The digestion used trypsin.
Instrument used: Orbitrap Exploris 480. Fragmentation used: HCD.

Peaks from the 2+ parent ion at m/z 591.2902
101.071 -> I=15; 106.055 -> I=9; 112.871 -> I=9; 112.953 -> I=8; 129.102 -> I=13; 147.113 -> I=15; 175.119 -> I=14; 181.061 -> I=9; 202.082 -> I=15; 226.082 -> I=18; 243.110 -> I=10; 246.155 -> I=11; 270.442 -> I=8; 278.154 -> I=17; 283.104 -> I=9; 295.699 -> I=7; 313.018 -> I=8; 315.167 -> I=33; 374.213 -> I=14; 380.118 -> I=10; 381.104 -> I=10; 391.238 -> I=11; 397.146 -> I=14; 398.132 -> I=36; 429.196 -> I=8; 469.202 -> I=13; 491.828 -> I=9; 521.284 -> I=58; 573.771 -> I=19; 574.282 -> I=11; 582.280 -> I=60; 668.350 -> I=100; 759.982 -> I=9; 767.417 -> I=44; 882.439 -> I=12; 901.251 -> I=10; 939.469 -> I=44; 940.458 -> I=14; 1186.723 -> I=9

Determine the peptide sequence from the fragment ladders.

Precursor neutral mass is 1180.566 Da (m/z 591.2902, charge state 2+).

In the y series, reading runs from the C-terminus and begins at water plus a proton (19.018):
y1 175.119: +156.101 = R
y2 246.155: +71.036 = A
y3 374.213: +128.058 = Q
y4 521.284: +147.071 = F
y5 668.350: +147.066 = F
y6 767.417: +99.067 = V
y7 882.439: +115.022 = D
y8 939.469: +57.030 = G
The gap from the last y ion to the whole peptide (MH+) is 242.10, which corresponds to possibly N + Q

These steps get as far as (242.10 Da)GDVFFQAR, leaving the gaps open.

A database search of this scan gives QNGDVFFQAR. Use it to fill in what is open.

- QN: calculated 242.102, observed 242.10
Calculated mass 1180.563 Da; observed 1180.566 Da.

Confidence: high, 99%
Annotation: 101.07 a1; 175.12 y1; 226.08 b2-NH3; 243.11 b2; 246.16 y2; 283.10 b3-NH3; 374.21 y3; 397.15 b4-H2O; 398.13 b4-NH3; 521.28 y4; 582.28 precursor-H2O++; 668.35 y5; 767.42 y6; 882.44 y7; 939.47 y8